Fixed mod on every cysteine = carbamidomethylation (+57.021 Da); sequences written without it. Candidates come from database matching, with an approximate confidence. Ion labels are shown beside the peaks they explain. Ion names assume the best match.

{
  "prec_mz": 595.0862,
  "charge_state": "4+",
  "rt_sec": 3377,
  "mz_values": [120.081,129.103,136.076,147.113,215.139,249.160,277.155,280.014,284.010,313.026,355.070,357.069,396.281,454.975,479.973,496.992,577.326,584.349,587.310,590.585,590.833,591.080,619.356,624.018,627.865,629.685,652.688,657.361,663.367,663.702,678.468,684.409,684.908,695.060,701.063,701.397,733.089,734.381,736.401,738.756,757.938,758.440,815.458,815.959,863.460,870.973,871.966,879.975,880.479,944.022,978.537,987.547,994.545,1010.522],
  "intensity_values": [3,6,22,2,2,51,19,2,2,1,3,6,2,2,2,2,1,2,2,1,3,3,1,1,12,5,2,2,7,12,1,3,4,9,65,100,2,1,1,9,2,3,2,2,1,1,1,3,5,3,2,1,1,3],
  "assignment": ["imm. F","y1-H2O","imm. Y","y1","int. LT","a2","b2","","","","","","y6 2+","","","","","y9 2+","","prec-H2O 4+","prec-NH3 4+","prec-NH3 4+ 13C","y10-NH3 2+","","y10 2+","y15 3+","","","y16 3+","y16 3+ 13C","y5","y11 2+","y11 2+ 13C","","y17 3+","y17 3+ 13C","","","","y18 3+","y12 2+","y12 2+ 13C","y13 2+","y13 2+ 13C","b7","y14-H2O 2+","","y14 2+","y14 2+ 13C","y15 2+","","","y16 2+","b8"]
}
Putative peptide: YILTKEDFLSNFDIFKKKK
Estimated probability: 99%
Other contenders: n/a
Mods: none | Molecular formula: C114H177N25O30 | Theoretical neutral mass: 2376.3093 Da | Precursor error: +2.7 ppm | Intensity explained: 89% | Bond coverage: 13 of 18 | Source protein: Sodium-coupled monocarboxylate transporter 1 (SLC5A8, Q8N695) | Order not shown by the fragments: N11-D13, F15-K18

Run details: Taxon: Homo sapiens. Digestion enzyme: trypsin. Peptide fragmentation: HCD.